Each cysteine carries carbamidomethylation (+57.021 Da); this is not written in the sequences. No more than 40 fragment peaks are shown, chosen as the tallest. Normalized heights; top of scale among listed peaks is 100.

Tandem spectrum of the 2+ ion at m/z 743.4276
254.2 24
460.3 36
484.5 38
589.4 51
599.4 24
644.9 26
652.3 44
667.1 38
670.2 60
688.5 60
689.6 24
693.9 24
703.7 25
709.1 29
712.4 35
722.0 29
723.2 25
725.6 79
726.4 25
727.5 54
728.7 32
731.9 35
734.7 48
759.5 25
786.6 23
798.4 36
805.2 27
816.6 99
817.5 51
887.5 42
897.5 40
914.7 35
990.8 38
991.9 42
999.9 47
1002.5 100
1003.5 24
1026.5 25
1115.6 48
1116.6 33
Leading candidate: GTLVLDAGAVEALTR - 99%
Modifications: none | Precursor mass error: +14.0 ppm | Share of listed intensity explained: 64% | Bond coverage: 8 of 14 | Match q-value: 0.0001
Identified fragments: 460.3: y4; 589.4: y5; 688.5: y6; 759.5: y7; 816.6: y8; 887.5: y9; 1002.5: y10; 1115.6: y11; 484.5: b5; 599.4: b6; 670.2: b7; 727.5: b8; 798.4: b9; 897.5: b10; 1026.5: b11; 254.2: b3-H2O; 652.3: b7-H2O; 734.7: parent-H2O^2; 689.6: y6 isotope; 728.7: b8 isotope; 817.5: y8 isotope; 1003.5: y10 isotope; 1116.6: y11 isotope

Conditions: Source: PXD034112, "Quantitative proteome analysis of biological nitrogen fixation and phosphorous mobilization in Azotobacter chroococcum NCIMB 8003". Sample conditions: organism: Azotobacter chroococcum; strain: NCIMB 8003; material: cells. enzyme=trypsin. Acquired on Orbitrap Fusion with CID. Low-resolution MS/MS; allow 0.5 m/z on fragment masses.